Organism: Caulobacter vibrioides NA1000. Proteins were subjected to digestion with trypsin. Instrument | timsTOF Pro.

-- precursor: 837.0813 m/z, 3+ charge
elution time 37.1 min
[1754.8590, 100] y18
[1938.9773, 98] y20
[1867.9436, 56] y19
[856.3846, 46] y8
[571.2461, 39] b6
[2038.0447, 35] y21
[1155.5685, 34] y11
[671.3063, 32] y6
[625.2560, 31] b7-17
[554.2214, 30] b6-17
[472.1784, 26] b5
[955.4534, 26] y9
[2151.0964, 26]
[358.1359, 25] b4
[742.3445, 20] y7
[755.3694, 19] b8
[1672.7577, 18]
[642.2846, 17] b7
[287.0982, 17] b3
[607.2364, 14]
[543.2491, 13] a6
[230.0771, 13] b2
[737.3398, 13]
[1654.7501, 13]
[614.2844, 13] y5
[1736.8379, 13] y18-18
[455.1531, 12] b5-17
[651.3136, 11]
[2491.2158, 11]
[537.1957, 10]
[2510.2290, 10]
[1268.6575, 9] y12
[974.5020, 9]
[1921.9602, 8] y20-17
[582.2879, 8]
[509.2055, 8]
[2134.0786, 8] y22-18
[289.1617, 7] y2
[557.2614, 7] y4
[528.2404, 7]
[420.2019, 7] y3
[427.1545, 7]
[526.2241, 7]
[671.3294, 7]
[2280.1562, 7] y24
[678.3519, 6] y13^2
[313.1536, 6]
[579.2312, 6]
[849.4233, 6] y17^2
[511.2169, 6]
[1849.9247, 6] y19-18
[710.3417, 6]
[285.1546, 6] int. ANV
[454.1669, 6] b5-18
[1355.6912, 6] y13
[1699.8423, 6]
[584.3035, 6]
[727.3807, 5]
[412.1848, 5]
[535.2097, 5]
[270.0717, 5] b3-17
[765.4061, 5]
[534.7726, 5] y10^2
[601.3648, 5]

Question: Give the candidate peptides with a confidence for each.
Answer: NDGANVAIGGGVESISLVNAGGHMNR
Match confidence: firm
Next best: none found

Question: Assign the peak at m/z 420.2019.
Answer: Ion y3 is the peak at m/z 420.2019: the last 3 residues (MNR), charge 1+.

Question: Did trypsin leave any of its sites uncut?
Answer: No site was missed.

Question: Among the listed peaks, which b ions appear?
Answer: b2, b3, b4, b5, b6, b7 and b8.